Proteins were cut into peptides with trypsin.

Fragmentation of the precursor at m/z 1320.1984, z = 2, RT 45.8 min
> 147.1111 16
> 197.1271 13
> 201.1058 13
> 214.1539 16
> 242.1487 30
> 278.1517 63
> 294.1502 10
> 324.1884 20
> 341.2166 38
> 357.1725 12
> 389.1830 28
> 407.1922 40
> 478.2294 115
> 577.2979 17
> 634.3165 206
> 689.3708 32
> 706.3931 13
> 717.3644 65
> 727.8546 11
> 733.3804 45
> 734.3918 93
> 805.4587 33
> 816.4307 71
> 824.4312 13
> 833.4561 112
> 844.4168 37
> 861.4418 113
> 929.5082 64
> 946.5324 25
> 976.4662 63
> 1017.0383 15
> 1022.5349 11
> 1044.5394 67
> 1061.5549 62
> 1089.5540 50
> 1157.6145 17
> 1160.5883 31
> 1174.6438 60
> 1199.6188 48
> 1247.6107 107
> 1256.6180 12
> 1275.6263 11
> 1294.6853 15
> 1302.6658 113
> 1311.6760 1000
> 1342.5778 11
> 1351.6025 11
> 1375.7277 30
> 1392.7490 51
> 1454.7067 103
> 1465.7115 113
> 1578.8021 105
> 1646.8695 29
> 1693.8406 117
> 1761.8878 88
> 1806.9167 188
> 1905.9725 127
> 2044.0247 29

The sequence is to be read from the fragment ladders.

Precursor neutral mass is 2638.382 Da (m/z 1320.1984, charge state 2+).

y series read C-terminus first; origin at water plus a proton (19.018):
y1 147.1111: +128.0933 = K
y2 278.1517: +131.0406 = M
y3 407.1922: +129.0405 = E
y4 478.2294: +71.0372 = A
y5 577.2979: +99.0685 = V
y6 634.3165: +57.0186 = G
y7 733.3804: +99.0639 = V
y8 861.4418: +128.0614 = Q
y9 976.4662: +115.0244 = D
y10 1089.5540: +113.0878 = L/I
y11 1160.5883: +71.0343 = A
y12 1247.6107: +87.0224 = S
y14 1465.7115: +218.1008 = a gap that could be A + F
y15 1578.8021: +113.0906 = L/I
y16 1693.8406: +115.0385 = D
y17 1806.9167: +113.0761 = L/I
y18 1905.9725: +99.0558 = V
Subtract the last y ion from the whole peptide (MH+): 733.42 = an unresolved gap

Series: b; read from: N-terminus; start: a proton (1.007):
b2 242.1487: +241.1414 = a gap that could be L/I + Q
b3 341.2166: +99.0679 = V
b 734.3918: +393.1752 = an unresolved gap
b 833.4561: +99.0643 = V
b 946.5324: +113.0763 = L/I
b 1061.5549: +115.0225 = D
b 1174.6438: +113.0889 = L/I
b 1392.7490: +218.1052 = a gap that could be A + F

Result: {241.1414}V{393.1752}VLDL{218.1052}SALDQVGVAEMK, incomplete where a mass is shown. Any L could be I.

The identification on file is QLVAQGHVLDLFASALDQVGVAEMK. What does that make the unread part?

241.1414 = QL (calculated 241.143)
393.1752 = AQGH (calculated 393.176)
218.1052 = FA (calculated 218.106)
The peptide's calculated mass is 2638.379 Da.

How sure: 99%
Peak assignments: y1 147.11, a2 214.15, b2 242.15, y2 278.15, b3-17 324.19, b3 341.22, int(LDQ) 357.17, y3-18 389.18, y3 407.19, y4 478.23, y5 577.30, y6 634.32, a7 706.39, b7-17 717.36, y7 733.38, b7 734.39, a8 805.46, b8-17 816.43, b8 833.46, y8-17 844.42, y8 861.44, b9-17 929.51, b9 946.53, y9 976.47, b10-17 1044.54, b10 1061.55, y10 1089.55, b11-17 1157.61, y11 1160.59, b11 1174.64, y23(2+) 1199.62, y12 1247.61, precursor-17(2+) 1311.68, b13-17 1375.73, b13 1392.75, y14 1465.71, y15 1578.80, b16-17 1646.87, y16 1693.84, b17-17 1761.89, y17 1806.92, y18 1905.97